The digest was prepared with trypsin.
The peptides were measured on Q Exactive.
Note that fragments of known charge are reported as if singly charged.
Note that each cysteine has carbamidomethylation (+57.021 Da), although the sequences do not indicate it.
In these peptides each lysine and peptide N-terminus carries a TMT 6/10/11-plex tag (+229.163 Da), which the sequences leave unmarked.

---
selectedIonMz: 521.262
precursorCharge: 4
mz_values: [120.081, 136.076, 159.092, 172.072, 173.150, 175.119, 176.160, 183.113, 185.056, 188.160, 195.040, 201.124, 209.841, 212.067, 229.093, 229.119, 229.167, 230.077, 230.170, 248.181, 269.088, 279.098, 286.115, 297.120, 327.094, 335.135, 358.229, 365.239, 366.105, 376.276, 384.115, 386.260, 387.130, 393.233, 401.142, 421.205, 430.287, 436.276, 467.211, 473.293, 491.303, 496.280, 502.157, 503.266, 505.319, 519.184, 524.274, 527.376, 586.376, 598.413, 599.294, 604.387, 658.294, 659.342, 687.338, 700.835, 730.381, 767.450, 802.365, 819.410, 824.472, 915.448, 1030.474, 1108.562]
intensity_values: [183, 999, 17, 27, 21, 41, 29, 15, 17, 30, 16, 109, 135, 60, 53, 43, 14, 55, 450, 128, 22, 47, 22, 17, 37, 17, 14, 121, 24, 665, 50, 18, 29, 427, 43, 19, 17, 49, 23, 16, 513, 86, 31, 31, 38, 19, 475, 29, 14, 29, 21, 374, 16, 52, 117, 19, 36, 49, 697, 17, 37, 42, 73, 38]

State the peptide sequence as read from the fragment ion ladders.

The 4+ precursor ion, m/z 521.262, has neutral mass 2081.019 Da.

y ladder from the C-terminus, baseline water + proton = 19.018:
y1 376.276: +357.258 = K(+229.16)
y2 491.303: +115.027 = D
y3 604.387: +113.084 = L/I
y4 767.450: +163.063 = Y
y5 824.472: +57.022 = G
From the last y ion to the whole peptide (MH+): 1257.55 = an unresolved gap

b ions, from the N-terminus, starting at a proton (1.007):
b1 393.233: +392.226 = Y with the terminal +229.16
b2 524.274: +131.041 = M
b3 687.338: +163.064 = Y
b4 802.365: +115.027 = D
b5 915.448: +113.083 = L/I
b6 1030.474: +115.026 = D

Across the two ladders, b 1030.474 to the complement of y 824.472: 228.09 = perhaps M + P, or N + N (order unknown)

What the steps support is YMYDLD[228.09]GYLDK; they leave the rest open. Read L as L or I.

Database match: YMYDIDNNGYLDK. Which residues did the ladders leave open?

Gap 228.09 -> NN (228.086)
Its calculated mass is 2081.018 Da, and the precursor gives 2081.019.

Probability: 99%
Assignments: 136.076 = imm Y | 172.072 = internal-NG | 201.124 = internal-DI-28 | 229.093 = internal-NN | 229.119 = internal-DI | 230.077 = internal-DN | 230.170 = whole tag | 279.098 = internal-YD | 286.115 = internal-NNG | 335.135 = internal-NGY | 365.239 = a1 | 376.276 = y1 | 393.233 = b1 | 401.142 = internal-DNNG | 473.293 = y2-18 | 491.303 = y2 | 496.280 = a2 | 524.274 = b2 | 586.376 = y3-18 | 604.387 = y3 | 659.342 = a3 | 687.338 = b3 | 767.450 = y4 | 802.365 = b4 | 824.472 = y5 | 915.448 = b5 | 1030.474 = b6